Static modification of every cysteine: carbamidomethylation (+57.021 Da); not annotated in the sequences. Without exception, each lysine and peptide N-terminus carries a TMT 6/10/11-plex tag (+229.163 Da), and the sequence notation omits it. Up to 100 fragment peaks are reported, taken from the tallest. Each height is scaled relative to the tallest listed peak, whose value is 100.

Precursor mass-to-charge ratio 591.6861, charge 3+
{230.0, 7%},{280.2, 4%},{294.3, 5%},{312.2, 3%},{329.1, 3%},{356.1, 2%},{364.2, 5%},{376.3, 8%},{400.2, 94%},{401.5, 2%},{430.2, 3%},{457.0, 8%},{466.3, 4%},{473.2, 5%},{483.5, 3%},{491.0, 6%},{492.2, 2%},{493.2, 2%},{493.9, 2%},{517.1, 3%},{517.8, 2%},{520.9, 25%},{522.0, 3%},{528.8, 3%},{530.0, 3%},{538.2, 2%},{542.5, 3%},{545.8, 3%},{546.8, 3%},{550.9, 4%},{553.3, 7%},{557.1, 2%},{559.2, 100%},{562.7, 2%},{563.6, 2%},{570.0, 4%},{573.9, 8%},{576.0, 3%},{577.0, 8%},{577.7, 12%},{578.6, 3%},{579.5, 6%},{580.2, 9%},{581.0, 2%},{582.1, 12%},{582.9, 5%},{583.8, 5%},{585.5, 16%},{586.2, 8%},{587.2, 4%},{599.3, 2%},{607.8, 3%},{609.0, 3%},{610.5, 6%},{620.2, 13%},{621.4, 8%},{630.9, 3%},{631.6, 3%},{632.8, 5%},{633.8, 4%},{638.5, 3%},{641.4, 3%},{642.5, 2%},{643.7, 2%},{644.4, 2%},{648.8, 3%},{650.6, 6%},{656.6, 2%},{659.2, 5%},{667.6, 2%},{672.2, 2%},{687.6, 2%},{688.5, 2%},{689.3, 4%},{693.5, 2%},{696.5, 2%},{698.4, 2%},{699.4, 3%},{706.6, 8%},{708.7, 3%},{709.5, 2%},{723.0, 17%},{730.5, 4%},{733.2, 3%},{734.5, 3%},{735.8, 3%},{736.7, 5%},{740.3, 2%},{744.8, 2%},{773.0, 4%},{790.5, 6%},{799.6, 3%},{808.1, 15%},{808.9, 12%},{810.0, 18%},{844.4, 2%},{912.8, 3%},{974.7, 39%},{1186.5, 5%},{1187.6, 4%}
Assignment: KPDLQIYQPGR
P(correct): 0.98
Mods: only the fixed ones
Formula: C75[13C]8H135N19[15N]2O21
Error: +0.8 ppm
Cleavages seen: 5 of 10
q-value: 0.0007
Observed mass: 1772.036 Da
Fragment ions: 329.1 (y(3)); 620.2 (y(5)); 733.2 (y(6)); 974.7 (y(8)); 1186.5 (y(10)); 400.2 (b(3) 2+); 520.9 (b(5) 2+); 577.7 (b(6) 2+); 723.0 (b(8) 2+); 559.2 (a(1)); 1187.6 (y(10) M+1)

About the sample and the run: The study covers Homo sapiens and Mus musculus. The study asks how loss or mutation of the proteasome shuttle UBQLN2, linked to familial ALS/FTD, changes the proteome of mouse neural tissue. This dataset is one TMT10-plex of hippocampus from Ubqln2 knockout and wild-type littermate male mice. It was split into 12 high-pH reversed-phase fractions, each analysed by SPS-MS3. Conditions of this sample: material: hippocampus; tmt channels: Ubqln2 knockout and wild type littermates mixed; method: TMT10-plex SPS-MS3, Orbitrap Fusion; fraction: 4. Proteins were cut into peptides with trypsin. Fragmentation method: CID. The fragment scans are low resolution (about ±0.5 m/z).